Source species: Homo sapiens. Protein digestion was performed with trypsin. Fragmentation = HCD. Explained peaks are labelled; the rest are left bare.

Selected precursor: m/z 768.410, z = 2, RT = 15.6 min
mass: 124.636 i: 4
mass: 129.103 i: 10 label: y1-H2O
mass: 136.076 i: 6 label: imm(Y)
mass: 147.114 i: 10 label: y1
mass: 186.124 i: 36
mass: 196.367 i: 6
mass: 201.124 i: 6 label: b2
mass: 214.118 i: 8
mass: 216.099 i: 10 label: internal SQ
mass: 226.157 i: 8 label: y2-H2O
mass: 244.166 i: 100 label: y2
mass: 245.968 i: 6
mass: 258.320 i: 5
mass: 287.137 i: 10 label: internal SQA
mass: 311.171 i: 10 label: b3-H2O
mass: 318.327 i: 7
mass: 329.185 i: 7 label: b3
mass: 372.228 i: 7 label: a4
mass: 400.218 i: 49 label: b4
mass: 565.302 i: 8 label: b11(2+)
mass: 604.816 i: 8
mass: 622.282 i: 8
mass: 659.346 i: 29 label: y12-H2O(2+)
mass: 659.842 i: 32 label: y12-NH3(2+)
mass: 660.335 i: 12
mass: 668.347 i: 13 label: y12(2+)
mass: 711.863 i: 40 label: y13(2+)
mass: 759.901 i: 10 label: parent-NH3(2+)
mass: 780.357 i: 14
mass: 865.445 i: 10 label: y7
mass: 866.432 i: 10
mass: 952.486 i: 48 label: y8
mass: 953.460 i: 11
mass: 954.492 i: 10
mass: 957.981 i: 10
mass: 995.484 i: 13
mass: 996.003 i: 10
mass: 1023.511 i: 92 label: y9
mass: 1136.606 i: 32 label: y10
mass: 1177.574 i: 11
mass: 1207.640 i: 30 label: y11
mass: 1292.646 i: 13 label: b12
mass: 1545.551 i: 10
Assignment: ISQALASKENSYPK - confident, 99%
Calculated monoisotopic mass: 1534.7991 Da
Share of listed intensity explained: 75%
Backbone bonds with an ion: 10 of 13
From protein: RNA polymerase II-associated protein 3 (RPAP3, Q9H6T3)
Location: 244-257
Protein's organism: Homo sapiens
Residues whose order the peaks leave open: K8-S11